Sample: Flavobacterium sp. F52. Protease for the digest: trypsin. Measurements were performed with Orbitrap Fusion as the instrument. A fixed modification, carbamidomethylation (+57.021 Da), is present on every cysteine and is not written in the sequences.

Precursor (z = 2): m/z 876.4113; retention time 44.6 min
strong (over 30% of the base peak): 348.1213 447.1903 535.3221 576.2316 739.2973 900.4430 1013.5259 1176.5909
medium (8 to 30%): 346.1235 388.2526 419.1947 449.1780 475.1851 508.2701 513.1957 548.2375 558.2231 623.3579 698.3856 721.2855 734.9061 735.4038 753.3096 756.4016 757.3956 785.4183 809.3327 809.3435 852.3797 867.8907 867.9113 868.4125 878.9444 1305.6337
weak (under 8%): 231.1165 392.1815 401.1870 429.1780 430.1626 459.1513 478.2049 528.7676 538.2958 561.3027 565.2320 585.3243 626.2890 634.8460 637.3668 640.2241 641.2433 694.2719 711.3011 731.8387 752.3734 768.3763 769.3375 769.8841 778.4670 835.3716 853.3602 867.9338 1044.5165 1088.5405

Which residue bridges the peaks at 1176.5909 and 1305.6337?
Gap 129.0428: glutamate (E), residue mass 129.0426.

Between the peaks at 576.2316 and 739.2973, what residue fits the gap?
Here the gap is 163.0657, a match for tyrosine (Y) with its residue mass of 163.0633.

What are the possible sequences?
TDMVEYIDSYFLQK (prob. 0.99)

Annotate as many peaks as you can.
231.12 -> internal MV; 348.12 -> b3; 388.25 -> y3; 392.18 -> internal VEY; 419.19 -> a4; 429.18 -> b4-H2O; 447.19 -> b4; 475.19 -> internal DMVE; 513.20 -> internal DSYF; 535.32 -> y4; 548.24 -> a5; 558.22 -> b5-H2O; 576.23 -> b5; 698.39 -> y5; 711.30 -> a6; 721.29 -> b6-H2O; 739.30 -> b6; 768.38 -> y12^2; 785.42 -> y6; 852.38 -> b7; 867.89 -> p-NH3^2; 900.44 -> y7; 1013.53 -> y8; 1176.59 -> y9; 1305.63 -> y10